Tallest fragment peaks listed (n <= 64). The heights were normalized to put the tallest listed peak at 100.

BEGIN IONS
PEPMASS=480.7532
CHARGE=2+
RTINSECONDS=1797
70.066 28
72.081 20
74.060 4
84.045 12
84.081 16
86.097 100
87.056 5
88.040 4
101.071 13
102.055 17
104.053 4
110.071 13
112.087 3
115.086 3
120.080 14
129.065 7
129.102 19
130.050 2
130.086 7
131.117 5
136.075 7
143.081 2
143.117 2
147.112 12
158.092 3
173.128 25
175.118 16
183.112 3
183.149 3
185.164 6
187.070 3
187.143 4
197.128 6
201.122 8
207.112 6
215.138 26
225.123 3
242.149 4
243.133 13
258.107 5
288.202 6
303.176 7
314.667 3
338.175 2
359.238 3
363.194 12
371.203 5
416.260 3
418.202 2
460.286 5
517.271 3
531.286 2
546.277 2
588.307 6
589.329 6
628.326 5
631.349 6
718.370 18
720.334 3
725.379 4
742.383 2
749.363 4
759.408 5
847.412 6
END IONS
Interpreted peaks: 74.060 (immonium T), 84.045 (immonium E-H2O), 86.097 (immonium L/I), 102.055 (immonium E), 112.087 (immonium R-NH3), 158.092 (y(1)-NH3), 175.118 (y(1)), 215.138 (a(2)), 225.123 (b(2)-H2O), 243.133 (b(2)), 288.202 (y(2)), 359.238 (y(3)), 460.286 (y(4)), 589.329 (y(5)), 718.370 (y(6)), 847.412 (y(7))
Possible peptides:
1) LEEETALR | confident, 99%
Formula: C40H69N11O16 | Mass error: -0.5 ppm | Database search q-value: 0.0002

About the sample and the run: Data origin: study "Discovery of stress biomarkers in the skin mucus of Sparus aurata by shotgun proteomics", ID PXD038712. organism=Sparus aurata. Experimental condition: material: skin mucus; treatment: repeated net-handling. Protease for the digest: trypsin. The mass spectrometer was Q Exactive.